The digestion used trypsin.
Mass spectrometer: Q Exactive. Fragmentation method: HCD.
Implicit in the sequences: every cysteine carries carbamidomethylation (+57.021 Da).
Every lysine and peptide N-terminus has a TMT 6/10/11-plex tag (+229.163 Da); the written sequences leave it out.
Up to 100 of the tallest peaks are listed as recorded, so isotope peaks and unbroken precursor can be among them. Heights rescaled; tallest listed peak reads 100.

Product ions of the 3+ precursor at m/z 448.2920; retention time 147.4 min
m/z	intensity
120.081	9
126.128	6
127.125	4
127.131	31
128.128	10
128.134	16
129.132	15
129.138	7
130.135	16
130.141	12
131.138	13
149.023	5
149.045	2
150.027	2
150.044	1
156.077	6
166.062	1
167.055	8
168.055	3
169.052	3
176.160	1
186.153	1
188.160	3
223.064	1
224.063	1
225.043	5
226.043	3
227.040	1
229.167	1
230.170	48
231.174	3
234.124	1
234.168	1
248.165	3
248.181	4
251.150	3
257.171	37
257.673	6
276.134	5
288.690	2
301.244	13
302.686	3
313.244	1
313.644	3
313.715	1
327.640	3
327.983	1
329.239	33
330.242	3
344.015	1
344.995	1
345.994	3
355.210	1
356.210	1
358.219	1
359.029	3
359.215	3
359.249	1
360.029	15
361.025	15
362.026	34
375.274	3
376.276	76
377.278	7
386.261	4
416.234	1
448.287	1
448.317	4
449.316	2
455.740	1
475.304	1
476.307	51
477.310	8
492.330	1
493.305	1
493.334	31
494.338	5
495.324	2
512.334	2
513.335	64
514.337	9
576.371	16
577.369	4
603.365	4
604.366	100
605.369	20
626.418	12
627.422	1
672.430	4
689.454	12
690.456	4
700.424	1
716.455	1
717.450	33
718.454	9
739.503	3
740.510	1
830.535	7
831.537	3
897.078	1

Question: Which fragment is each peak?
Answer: 604.366 [b3] | 376.276 [y1] | 513.335 [y2] | 476.307 [b2] | 230.170 [cleaved tag] | 257.171 [y2(2+)] | 717.450 [b4] | 329.239 [b1] | 127.131 [tag reporter] | 605.369 [b3 isotope] | 576.371 [a3] | 128.134 [tag reporter] | 130.135 [tag reporter] | 129.132 [tag reporter] | 131.138 [tag reporter] | 301.244 [a1] | 130.141 [tag reporter] | 626.418 [y3] | 689.454 [a4] | 128.128 [tag reporter] | 718.454 [b4 isotope] | 514.337 [y2 isotope] | 120.081 [F immonium] | 477.310 [b2 isotope] | 377.278 [y1 isotope] | 830.535 [b5] | 129.138 [tag reporter] | 126.128 [tag reporter] | 257.673 [y2(2+) isotope] | 276.134 [int. FQ] | 690.456 [a4 isotope] | 577.369 [a3 isotope] | 127.125 [tag reporter] | 251.150 [int. IH] | 231.174 [cleaved tag isotope] | 739.503 [y4] | 831.537 [b5 isotope] | 330.242 [b1 isotope] | 495.324 [y2-H2O] | 627.422 [y3 isotope] | 700.424 [b4-NH3] | 359.249 [y1-NH3] | 313.715 [y3(2+)] | 740.510 [y4 isotope]

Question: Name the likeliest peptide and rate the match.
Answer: VFQLIHK
Confidence: 85%
Next best: VFQLLHK (prob. 10%)

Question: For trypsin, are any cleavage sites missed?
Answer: Zero missed sites.

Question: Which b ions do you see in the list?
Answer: b1, b2, b3, b4 and b5.

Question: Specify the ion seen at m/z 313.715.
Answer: Ion: y3(2+). m/z: 313.715. Corresponds to the last 3 residues (IHK), charge 2+.